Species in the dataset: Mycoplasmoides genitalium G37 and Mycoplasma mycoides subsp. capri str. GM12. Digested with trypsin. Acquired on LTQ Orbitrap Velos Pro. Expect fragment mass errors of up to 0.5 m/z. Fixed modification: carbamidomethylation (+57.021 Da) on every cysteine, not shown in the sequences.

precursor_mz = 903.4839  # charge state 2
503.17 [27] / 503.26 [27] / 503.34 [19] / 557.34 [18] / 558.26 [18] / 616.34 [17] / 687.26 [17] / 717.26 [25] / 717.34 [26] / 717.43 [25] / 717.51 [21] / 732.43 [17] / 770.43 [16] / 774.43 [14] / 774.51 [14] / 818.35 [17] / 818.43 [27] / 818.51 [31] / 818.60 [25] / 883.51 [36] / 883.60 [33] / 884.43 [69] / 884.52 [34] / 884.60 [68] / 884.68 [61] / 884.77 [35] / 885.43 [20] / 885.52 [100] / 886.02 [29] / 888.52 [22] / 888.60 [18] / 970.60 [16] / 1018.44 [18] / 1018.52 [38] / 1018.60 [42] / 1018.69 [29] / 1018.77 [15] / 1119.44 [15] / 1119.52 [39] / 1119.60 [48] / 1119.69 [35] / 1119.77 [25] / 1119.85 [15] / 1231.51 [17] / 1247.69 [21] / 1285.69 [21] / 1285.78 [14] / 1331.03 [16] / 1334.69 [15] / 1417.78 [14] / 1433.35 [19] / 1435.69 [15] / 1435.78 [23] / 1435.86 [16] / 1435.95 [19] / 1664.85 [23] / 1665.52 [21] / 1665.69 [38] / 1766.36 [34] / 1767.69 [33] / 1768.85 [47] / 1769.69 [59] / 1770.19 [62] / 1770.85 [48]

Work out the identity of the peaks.
y4 (503.26) | y5 (616.34) | y6 (717.34) | y7 (818.51) | y9 (1018.60) | y10 (1119.60) | y11 (1247.69) | y12 (1334.69) | y13 (1435.78) | b7 (687.26) | b14 (1417.78) | y8-NH3 (888.52) | b8-H2O (770.43) | b9-H2O (883.51) | b9-NH3 (884.43) | b10-H2O (970.60) | b13-H2O (1285.69)

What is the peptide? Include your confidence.
SGLITSQTISTTINNQK
Est. probability: 99%

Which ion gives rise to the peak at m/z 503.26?
At m/z 503.26: y4, corresponding to the last 4 residues (NNQK), charge 1+.

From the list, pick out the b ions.
b7 and b14.

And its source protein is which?
Lipoprotein (TS59_0782, A0AAE2JT21, Mycoplasma mycoides), residues 891 to 907.